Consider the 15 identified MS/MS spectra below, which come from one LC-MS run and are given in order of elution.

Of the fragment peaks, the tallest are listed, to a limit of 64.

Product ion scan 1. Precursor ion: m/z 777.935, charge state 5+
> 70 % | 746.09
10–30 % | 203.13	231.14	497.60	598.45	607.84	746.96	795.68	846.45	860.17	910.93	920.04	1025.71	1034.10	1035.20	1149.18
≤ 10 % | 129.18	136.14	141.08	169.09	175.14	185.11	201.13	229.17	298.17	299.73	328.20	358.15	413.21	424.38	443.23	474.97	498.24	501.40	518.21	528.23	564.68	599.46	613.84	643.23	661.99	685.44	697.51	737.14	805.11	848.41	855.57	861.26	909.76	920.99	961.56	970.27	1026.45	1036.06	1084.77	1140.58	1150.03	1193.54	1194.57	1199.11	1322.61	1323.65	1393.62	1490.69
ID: TEPTEDSGSHHSSEGNEGTEVEVPAEDDDYSPPTKR
Reliability: very likely, 90%
Bonds covered: 15 of 35
Peak labels: 175.14 (y1); 501.40 (y4); 598.45 (y5); 299.73 (y5++); 685.44 (y6); 848.41 (y7); 1193.54 (y10); 1322.61 (y11); 661.99 (y11++); 1393.62 (y12); 697.51 (y12++); 1490.69 (y13); 746.09 (y13++); 795.68 (y14++); 860.17 (y15++); 909.76 (y16++); 231.14 (b2); 328.20 (b3); 920.04 (b18++); 1035.20 (b20++); 1084.77 (b21++); 1149.18 (b22++); 910.93 (b18-H2O++); 961.56 (b19-H2O++); 203.13 (a2); 136.14 (Y immonium); 599.46 (y5 isotope); 1194.57 (y10 isotope); 1323.65 (y11 isotope)

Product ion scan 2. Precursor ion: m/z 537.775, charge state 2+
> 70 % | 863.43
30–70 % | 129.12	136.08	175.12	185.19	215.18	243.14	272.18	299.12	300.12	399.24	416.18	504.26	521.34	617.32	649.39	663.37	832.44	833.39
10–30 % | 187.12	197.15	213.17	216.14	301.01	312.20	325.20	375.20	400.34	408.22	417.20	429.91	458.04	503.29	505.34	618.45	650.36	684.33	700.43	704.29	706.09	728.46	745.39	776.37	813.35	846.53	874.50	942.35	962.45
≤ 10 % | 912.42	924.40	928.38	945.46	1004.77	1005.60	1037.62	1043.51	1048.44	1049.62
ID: ELSQLEAER
Reliability: near certain, 99%
Bonds covered: 7 of 8
Peak labels: 175.12 (y1); 375.20 (y3); 504.26 (y4); 617.32 (y5); 745.39 (y6); 832.44 (y7); 945.46 (y8); 243.14 (b2); 700.43 (b6); 728.46 (y6-NH3); 928.38 (y8-NH3); 312.20 (b3-H2O); 215.18 (a2); 505.34 (y4 isotope); 618.45 (y5 isotope)

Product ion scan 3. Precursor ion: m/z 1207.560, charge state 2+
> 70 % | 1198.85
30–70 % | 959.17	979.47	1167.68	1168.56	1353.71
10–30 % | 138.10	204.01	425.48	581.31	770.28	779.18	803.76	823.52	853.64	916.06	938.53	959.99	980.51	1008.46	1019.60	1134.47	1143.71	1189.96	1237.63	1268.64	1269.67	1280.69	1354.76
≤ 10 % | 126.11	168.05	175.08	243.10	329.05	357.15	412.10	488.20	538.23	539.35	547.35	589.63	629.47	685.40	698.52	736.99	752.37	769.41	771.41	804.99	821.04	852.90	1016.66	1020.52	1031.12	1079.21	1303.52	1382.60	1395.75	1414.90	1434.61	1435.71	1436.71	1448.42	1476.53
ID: KETESEAEDDNLDDLERHLR
Reliability: near certain, 99%
Bonds covered: 11 of 19
Peak labels: 175.08 (y1); 425.48 (y3); 581.31 (y4); 823.52 (y6); 938.53 (y7); 1280.69 (y10); 1395.75 (y11); 698.52 (y11++); 1079.21 (y18++); 1143.71 (y19++); 488.20 (b4); 1134.47 (b10); 1476.53 (b13); 852.90 (b15++); 547.35 (a5); 1019.60 (y17-H2O++ or b9); 1198.85 (p-H2O++)

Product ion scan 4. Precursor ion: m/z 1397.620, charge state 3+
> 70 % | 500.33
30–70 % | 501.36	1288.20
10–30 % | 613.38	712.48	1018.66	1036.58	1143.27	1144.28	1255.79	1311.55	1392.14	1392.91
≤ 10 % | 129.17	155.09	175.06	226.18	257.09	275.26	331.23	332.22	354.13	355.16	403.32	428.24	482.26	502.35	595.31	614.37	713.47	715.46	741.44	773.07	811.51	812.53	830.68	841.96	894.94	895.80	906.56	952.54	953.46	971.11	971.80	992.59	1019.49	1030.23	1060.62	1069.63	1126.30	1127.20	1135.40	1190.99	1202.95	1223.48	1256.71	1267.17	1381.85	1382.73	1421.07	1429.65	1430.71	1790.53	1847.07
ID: KMAPPPKEVEEDSEDEEMSEDEDDSSGEEEVVIPQKK
Reliability: near certain, 99%
Bonds covered: 19 of 36
Peak labels: 275.26 (y2); 403.32 (y3); 500.33 (y4); 613.38 (y5); 712.48 (y6); 811.51 (y7); 1069.63 (y9); 1255.79 (y11); 1429.65 (y13); 715.46 (y13++); 773.07 (y14++); 894.94 (y16++); 952.54 (y17++); 1060.62 (y19++); 1126.30 (y20++); 1311.55 (y35+++); 331.23 (b3); 428.24 (b4); 841.96 (b15++); 906.56 (b16++); 971.11 (b17++); 1036.58 (b18++); 1381.85 (b24++); 129.17 (y1-H2O); 482.26 (y4-H2O); 501.36 (y4 isotope); 614.37 (y5 isotope); 713.47 (y6 isotope); 1256.71 (y11 isotope); 1430.71 (y13 isotope)

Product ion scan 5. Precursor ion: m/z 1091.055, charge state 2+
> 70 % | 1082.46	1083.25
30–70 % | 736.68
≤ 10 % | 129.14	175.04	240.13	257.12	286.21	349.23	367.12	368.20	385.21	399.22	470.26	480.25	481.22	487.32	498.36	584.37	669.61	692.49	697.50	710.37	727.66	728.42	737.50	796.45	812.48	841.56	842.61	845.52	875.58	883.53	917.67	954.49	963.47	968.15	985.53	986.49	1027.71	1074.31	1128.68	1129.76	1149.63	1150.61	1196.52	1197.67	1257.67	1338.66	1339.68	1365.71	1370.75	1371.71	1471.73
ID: QQQLPDGTGRDLNAAEALQR
Reliability: very likely, 90%
Bonds covered: 7 of 19
Peak labels: 175.04 (y1); 487.32 (y4); 985.53 (y9); 736.68 (y14++); 963.47 (y18++); 257.12 (b2); 385.21 (b3); 710.37 (b6); 1196.52 (b11); 883.53 (b17++); 240.13 (b2-NH3); 367.12 (b3-H2O); 368.20 (b3-NH3); 480.25 (b4-H2O); 1082.46 (p-H2O++); 986.49 (y9 isotope); 1197.67 (b11 isotope)

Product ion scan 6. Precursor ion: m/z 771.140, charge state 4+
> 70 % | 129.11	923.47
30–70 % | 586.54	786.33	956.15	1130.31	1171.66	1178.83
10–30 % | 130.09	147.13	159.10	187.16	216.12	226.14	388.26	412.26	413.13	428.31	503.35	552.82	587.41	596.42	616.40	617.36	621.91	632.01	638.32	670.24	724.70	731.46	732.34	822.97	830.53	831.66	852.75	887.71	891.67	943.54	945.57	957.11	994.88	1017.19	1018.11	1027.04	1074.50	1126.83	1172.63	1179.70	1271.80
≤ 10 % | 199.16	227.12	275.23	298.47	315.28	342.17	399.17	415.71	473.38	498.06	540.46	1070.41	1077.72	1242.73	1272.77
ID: VSKPKWPPEDDVCKTEAPEDVDLDLKK
Reliability: near certain, 99%
Bonds covered: 19 of 26
Peak labels: 147.13 (y1); 275.23 (y2); 388.26 (y3); 503.35 (y4); 616.40 (y5); 731.46 (y6); 830.53 (y7); 415.71 (y7++); 945.57 (y8); 473.38 (y8++); 1074.50 (y9); 1171.66 (y10); 586.54 (y10++); 1242.73 (y11); 621.91 (y11++); 852.75 (y15++); 1017.19 (y18++); 1130.31 (y20++); 1178.83 (y21++); 786.33 (y21+++); 1271.80 (y22++); 923.47 (y24+++); 187.16 (b2); 315.28 (b3); 412.26 (b4); 540.46 (b5); 956.15 (b17++); 670.24 (b18+++); 1126.83 (b20++); 822.97 (b22+++); 129.11 (y1-H2O); 159.10 (W immonium); 1172.63 (y10 isotope)

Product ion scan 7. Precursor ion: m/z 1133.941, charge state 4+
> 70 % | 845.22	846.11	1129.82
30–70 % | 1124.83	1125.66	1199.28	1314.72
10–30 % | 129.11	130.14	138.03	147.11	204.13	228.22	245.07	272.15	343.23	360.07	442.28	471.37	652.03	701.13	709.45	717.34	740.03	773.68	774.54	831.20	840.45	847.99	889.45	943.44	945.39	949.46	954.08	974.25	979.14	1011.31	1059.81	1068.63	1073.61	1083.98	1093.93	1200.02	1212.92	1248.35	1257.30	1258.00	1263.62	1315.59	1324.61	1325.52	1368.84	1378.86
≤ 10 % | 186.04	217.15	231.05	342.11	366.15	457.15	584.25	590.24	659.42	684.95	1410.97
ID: KVKLDEDDEDDDEDDEDDEDDDDDDFDEEETEEKVPVK
Reliability: very likely, 90%
Bonds covered: 12 of 37
Peak labels: 147.11 (y1); 343.23 (y3); 442.28 (y4); 1199.28 (y20++); 1257.30 (y21++); 1314.72 (y22++); 1378.86 (y23++); 228.22 (b2); 584.25 (b5); 943.44 (b8); 652.03 (b11++); 709.45 (b12++); 1068.63 (b18++); 129.11 (y1-H2O); 1129.82 (p-H2O++++)

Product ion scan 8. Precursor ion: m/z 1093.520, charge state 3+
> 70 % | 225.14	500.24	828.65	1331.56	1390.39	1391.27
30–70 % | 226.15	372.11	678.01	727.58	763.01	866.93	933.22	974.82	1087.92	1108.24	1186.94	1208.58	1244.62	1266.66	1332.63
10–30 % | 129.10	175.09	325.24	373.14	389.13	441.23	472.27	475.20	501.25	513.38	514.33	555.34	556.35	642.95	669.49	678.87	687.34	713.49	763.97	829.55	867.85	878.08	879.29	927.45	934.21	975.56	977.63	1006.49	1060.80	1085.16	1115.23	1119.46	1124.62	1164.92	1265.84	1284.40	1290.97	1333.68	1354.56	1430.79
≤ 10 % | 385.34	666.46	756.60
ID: SHFQPDTQNLDAVAVPKVPDSESEPDTAQR
Reliability: very likely, 90%
Bonds covered: 14 of 29
Peak labels: 175.09 (y1); 475.20 (y4); 687.34 (y6); 1119.46 (y10); 1331.56 (y12); 1430.79 (y13); 828.65 (y15++); 878.08 (y16++); 1284.40 (y24++); 1390.39 (y26++); 927.45 (y26+++); 225.14 (b2); 372.11 (b3); 500.24 (b4); 1354.56 (b12); 678.01 (b12++); 727.58 (b13++); 763.01 (b14++); 974.82 (b18++); 1115.23 (b21-H2O++); 472.27 (a4); 666.46 (y12++ or y19+++); 1087.92 (p-H2O+++); 373.14 (b3 isotope); 501.25 (b4 isotope); 1332.63 (y12 isotope)

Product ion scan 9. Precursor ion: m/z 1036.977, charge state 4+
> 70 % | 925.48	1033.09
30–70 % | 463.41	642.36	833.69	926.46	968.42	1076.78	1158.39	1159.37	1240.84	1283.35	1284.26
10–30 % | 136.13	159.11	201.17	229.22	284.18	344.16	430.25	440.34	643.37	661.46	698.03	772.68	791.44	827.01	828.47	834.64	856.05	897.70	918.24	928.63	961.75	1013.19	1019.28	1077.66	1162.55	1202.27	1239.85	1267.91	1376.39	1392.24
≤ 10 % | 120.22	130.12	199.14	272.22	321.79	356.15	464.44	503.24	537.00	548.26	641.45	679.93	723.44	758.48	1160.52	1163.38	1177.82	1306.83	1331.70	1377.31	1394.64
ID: FEDRIPTYEDQWSYYDDKQPYQPRPFENQHPR
Reliability: near certain, 99%
Bonds covered: 14 of 31
Peak labels: 272.22 (y2); 833.69 (y13++); 897.70 (y14++); 961.75 (y15++); 1019.28 (y16++); 679.93 (y16+++); 1076.78 (y17++); 1158.39 (y18++); 772.68 (y18+++); 1239.85 (y19++); 827.01 (y19+++); 1283.35 (y20++); 856.05 (y20+++); 1376.39 (y21++); 548.26 (b4); 661.46 (b5); 758.48 (b6); 430.25 (b7++); 1394.64 (b11); 698.03 (b11++); 1240.84 (b19++); 1162.55 (y9-H2O or y27+++); 136.13 (Y immonium); 159.11 (W immonium)

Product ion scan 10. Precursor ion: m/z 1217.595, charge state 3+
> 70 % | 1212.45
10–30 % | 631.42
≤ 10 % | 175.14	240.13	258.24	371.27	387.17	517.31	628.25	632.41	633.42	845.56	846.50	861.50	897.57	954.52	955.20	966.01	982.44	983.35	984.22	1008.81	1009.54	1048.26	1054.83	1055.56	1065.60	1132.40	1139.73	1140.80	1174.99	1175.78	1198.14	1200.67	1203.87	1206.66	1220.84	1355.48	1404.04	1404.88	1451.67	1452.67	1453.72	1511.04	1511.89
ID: EKLQEEMLQREEAESTLQSFRQDVDNASLAR
Reliability: very likely, 90%
Bonds covered: 7 of 30
Peak labels: 175.14 (y1); 631.42 (y6); 845.56 (y8); 1054.83 (y19++); 1008.81 (y26+++); 258.24 (b2); 371.27 (b3); 1404.04 (b23++); 1511.04 (b25++); 632.41 (y6 isotope); 846.50 (y8 isotope)

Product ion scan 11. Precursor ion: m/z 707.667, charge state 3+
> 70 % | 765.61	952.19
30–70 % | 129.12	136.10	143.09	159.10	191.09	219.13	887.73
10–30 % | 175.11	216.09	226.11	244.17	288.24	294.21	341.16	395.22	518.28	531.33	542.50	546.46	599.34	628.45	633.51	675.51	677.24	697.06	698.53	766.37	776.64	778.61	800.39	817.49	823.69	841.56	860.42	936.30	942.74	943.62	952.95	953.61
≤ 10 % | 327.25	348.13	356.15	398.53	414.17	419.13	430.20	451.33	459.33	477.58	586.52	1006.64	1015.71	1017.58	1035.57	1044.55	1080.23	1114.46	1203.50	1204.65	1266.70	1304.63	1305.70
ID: SMEEDPQTSKEIFGFTFK
Reliability: near certain, 99%
Bonds covered: 10 of 17
Peak labels: 294.21 (y2); 395.22 (y3); 542.50 (y4); 599.34 (y5); 1203.50 (y10); 1304.63 (y11); 765.61 (y13++); 887.73 (y15++); 952.19 (y16++); 1017.58 (y17++); 219.13 (b2); 348.13 (b3); 817.49 (b7); 129.12 (y1-H2O); 841.56 (y7-H2O); 800.39 (b7-NH3); 191.09 (a2); 1204.65 (y10 isotope); 1305.70 (y11 isotope)

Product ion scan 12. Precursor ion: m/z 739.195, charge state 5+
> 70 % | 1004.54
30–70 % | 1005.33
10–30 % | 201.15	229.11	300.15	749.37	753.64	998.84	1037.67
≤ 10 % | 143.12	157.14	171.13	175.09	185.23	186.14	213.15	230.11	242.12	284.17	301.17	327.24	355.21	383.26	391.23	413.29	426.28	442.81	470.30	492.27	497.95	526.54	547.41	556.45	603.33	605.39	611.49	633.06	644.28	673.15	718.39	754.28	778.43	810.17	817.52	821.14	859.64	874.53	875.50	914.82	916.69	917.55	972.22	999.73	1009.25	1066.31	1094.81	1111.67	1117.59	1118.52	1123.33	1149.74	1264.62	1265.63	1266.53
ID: DLALGLVPGDRLVEINGQNVENKSRDEIVEMIR
Reliability: very likely, 90%
Bonds covered: 9 of 32
Peak labels: 175.09 (y1); 1004.54 (y8); 859.64 (y14++); 916.69 (y15++); 1009.25 (y17++); 1066.31 (y18++); 229.11 (b2); 300.15 (b3); 1037.67 (b20++); 157.14 (y1-H2O); 201.15 (a2)

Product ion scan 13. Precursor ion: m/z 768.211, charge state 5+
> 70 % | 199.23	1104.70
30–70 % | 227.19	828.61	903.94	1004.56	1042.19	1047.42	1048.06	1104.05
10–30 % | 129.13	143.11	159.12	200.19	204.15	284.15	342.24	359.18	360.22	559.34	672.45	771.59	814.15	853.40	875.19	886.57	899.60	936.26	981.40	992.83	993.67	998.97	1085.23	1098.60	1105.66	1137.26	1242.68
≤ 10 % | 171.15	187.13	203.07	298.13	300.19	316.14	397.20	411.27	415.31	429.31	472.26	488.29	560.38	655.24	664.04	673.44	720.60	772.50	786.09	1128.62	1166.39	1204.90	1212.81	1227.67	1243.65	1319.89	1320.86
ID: ILDSVGIEADDDRLNKVISELNGKNIEDVIAQGVGK
Reliability: near certain, 99%
Bonds covered: 18 of 35
Peak labels: 204.15 (y2); 360.22 (y4); 488.29 (y5); 559.34 (y6); 672.45 (y7); 886.57 (y9); 1242.68 (y12); 936.26 (y18++); 992.83 (y19++); 1042.19 (y20++); 1004.56 (y28+++); 1047.42 (y29+++); 1085.23 (y30+++); 1104.05 (y31+++); 1137.26 (y32+++); 227.19 (b2); 342.24 (b3); 429.31 (b4); 814.15 (b15++); 129.13 (y1-H2O); 187.13 (y2-NH3); 411.27 (b4-H2O); 199.23 (a2); 771.59 (y8 or y15++); 903.94 (y25+++ or b25+++); 560.38 (y6 isotope); 673.44 (y7 isotope)

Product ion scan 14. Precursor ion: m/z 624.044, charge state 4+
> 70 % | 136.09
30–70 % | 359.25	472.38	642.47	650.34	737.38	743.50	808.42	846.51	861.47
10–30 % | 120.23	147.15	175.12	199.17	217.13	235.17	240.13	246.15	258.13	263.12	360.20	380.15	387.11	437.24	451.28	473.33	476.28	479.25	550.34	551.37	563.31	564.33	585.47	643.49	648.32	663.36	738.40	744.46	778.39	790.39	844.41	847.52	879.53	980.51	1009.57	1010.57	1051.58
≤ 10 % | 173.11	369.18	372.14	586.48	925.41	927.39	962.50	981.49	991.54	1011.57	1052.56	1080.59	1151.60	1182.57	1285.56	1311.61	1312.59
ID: LCYVALDFEQEMATAASSSSLEK
Reliability: near certain, 99%
Bonds covered: 16 of 22
Peak labels: 147.15 (y1); 476.28 (y4); 563.31 (y5); 650.34 (y6); 737.38 (y7); 369.18 (y7++); 808.42 (y8); 879.53 (y9); 980.51 (y10); 1051.58 (y11); 217.13 (b2); 380.15 (b3); 479.25 (b4); 550.34 (b5); 663.36 (b6); 778.39 (b7); 925.41 (b8); 1009.57 (b19++); 258.13 (y2-H2O); 790.39 (y8-H2O); 861.47 (y9-H2O); 962.50 (y10-H2O); 199.17 (b2-H2O); 451.28 (a4); 1182.57 (b10 or y12); 1311.61 (y13 or b11); 120.23 (F immonium); 136.09 (Y immonium); 551.37 (b5 isotope); 738.40 (y7 isotope); 981.49 (y10 isotope); 1052.56 (y11 isotope)

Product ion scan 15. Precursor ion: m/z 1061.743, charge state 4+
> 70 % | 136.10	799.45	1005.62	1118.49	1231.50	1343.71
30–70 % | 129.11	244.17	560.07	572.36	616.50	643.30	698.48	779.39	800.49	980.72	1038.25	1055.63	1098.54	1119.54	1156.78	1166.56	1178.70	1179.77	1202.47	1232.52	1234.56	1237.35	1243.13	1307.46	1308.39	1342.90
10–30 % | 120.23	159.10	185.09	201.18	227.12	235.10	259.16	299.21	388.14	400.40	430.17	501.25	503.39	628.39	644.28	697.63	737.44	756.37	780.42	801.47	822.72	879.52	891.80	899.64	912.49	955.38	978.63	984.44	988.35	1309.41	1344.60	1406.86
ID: HPYFYAPELLYYAEQYNEILTQCCAEADKESCLTPK
Reliability: very likely, 90%
Bonds covered: 10 of 35
Peak labels: 244.17 (y2); 1098.54 (y20++); 1308.39 (y23++); 235.10 (b2); 779.39 (b6); 503.39 (b8++); 1118.49 (b9); 560.07 (b9++); 1231.50 (b10); 616.50 (b10++); 879.52 (b14++); 1156.78 (b29+++); 129.11 (y1-H2O); 227.12 (y2-NH3); 1179.77 (y31+++ or y21++); 120.23 (F immonium); 136.10 (Y immonium); 780.42 (b6 isotope); 1119.54 (b9 isotope); 1232.52 (b10 isotope)

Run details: The sample derives from Mus musculus. Conditions of this sample: strain: TX1072 female embryonic stem cell line or derived clone; material: embryonic stem cell nuclear extract; extract: anti-FLAG immunoprecipitation, on-bead digest. Peptides were produced with trypsin as the protease. These are HCD spectra acquired on Orbitrap Fusion. Fragments were measured at unit resolution, so match them within 0.5 m/z.